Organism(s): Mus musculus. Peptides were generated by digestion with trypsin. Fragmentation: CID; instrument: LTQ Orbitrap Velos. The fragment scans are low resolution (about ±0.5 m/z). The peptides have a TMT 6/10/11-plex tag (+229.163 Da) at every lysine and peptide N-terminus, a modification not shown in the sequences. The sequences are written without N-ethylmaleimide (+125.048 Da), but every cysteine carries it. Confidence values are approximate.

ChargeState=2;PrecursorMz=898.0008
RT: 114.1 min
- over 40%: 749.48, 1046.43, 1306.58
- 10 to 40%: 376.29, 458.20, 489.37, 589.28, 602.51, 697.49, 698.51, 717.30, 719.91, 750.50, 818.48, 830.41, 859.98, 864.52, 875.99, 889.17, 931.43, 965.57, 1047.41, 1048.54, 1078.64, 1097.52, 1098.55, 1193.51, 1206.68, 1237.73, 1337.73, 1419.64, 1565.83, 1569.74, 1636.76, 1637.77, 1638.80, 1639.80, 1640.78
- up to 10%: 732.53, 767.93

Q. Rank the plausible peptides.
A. CMQLTDFILK
Certainty: firm, 99%

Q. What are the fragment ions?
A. [(376.29, "y1"), (489.37, "y2"), (602.51, "y3"), (749.48, "y4"), (864.52, "y5"), (965.57, "y6"), (1078.64, "y7"), (1206.68, "y8"), (1337.73, "y9"), (458.20, "b1"), (589.28, "b2"), (717.30, "b3"), (830.41, "b4"), (931.43, "b5"), (1046.43, "b6"), (1193.51, "b7"), (1306.58, "b8"), (1419.64, "b9"), (732.53, "y4-NH3"), (889.17, "prec-H2O 2+"), (750.50, "y4 isotope"), (1047.41, "b6 isotope")]

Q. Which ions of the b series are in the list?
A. b1, b2, b3, b4, b5, b6, b7, b8 and b9.

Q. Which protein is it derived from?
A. Large ribosomal subunit protein eL14 (Rpl14, Q9CR57), residues 54 to 63 (shared; other genes: 1).

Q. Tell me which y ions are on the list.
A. y1, y2, y3, y4, y5, y6, y7, y8 and y9.